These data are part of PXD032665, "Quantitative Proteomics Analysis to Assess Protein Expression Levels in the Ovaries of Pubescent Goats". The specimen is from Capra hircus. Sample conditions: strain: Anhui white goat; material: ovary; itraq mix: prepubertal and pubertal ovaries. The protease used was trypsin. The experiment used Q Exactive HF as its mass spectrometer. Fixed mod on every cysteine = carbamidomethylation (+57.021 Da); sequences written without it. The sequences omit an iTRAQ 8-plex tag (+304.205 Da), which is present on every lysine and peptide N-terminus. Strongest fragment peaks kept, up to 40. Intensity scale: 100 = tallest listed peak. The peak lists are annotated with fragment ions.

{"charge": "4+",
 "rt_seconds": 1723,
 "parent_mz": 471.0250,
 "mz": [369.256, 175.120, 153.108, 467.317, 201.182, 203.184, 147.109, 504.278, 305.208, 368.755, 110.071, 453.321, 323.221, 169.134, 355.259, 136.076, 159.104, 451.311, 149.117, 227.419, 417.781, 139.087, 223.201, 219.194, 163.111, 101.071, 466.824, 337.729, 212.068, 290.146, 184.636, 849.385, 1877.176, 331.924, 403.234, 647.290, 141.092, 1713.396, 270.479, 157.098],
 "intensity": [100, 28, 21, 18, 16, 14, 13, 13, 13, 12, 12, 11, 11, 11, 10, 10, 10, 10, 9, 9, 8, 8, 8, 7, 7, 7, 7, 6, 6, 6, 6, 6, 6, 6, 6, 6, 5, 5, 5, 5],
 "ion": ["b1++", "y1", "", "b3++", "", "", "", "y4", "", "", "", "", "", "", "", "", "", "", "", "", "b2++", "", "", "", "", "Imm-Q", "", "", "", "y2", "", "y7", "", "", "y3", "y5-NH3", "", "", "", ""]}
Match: KPVVGQCTIDR
Assignment confidence: 0.99
Chemical formula: C67[13C]14H141N23[15N]2O23S | Theoretical neutral mass: 1880.0763 Da | Precursor error: -2.9 ppm | Matched intensity: 41% | Bonds covered: 8 of 10 | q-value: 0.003 | Order taken from the database: G5-C7